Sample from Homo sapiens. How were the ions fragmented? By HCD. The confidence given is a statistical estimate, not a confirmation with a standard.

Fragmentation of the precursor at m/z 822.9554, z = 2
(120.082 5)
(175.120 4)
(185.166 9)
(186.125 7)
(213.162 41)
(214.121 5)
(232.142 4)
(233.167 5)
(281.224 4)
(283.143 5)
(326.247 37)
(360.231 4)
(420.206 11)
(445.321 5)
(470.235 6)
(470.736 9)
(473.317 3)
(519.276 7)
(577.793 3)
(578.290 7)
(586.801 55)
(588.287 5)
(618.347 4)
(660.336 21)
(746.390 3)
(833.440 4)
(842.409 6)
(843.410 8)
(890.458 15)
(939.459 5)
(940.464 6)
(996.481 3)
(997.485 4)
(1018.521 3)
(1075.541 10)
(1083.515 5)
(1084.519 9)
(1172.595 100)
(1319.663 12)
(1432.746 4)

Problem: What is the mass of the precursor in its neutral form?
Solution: Applying (m/z − 1.00728) × 2 yields 1643.896 Da.

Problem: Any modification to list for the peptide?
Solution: The answer is no.

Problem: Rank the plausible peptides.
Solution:
1. VLLFPGQGSQVVGMGR: 0.99

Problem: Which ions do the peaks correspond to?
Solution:
120.082,immonium F
175.120,y1
185.166,a2
213.162,b2
232.142,y2
283.143,internal PGQ
326.247,b3
420.206,y4
445.321,a4
473.317,b4
519.276,y5
577.793,y12-H2O(2+)
578.290,y12-NH3(2+)
586.801,y12(2+)
618.347,y6
660.336,y13(2+)
833.440,y8
890.458,y9
1018.521,y10
1075.541,y11
1172.595,y12
1319.663,y13
1432.746,y14

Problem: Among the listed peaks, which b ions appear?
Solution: b2, b3 and b4.

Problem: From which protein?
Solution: Malonyl-CoA-acyl carrier protein transacylase, mitochondrial (MCAT, Q8IVS2), residues 64 to 79.

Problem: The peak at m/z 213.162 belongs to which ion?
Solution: m/z 213.162 is identified as b2, representing the first 2 residues (VL), charge 1+.

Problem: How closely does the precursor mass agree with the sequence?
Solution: The calculated m/z comes out at 822.9481, for an error of +8.8 ppm.